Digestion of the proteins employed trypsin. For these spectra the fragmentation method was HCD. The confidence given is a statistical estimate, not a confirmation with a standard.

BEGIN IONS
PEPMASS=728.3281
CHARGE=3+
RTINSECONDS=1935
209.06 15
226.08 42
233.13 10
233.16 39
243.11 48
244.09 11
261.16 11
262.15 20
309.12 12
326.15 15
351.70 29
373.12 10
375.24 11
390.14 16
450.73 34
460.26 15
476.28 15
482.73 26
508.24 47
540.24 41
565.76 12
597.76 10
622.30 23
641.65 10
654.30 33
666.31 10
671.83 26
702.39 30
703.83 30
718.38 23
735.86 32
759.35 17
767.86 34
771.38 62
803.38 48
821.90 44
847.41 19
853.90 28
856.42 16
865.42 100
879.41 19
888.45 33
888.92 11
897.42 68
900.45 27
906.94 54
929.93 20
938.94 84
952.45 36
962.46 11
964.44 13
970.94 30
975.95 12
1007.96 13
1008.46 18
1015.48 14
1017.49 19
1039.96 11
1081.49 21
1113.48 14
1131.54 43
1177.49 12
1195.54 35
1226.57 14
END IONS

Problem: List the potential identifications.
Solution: NQM[Oxidation]STAQVLDDM[Oxidation]DLERER, 99%

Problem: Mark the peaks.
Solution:
- 865.42: y15-CH4SO(2+)
- 938.94: y16-CH4SO(2+)
- 897.42: y15(2+)
- 771.38: y13-CH4SO(2+)
- 243.11: b2
- 803.38: y13(2+)
- 508.24: y8-CH4SO(2+)
- 821.90: y14-CH4SO(2+)
- 226.08: b2-NH3
- 540.24: y8(2+)
- 767.86: y12(2+)
- 450.73: y7-CH4SO(2+)
- 654.30: y10(2+)
- 735.86: y12-CH4SO(2+)
- 702.39: y5
- 703.83: y11(2+)
- 970.94: y16(2+)
- 351.70: y5(2+)
- 853.90: y14(2+)
- 900.45: y7-CH4SO
- 482.73: y7(2+)
- 671.83: y11-CH4SO(2+)
- 622.30: y10-CH4SO(2+)
- 759.35: y12-NH3(2+)
- 390.14: b3
- 460.26: y3
- 326.15: b3-CH4SO
- 1015.48: y8-CH4SO
- 964.44: y7
- 565.76: y9-CH4SO(2+)
- 597.76: y9(2+)
- 373.12: b3-NH3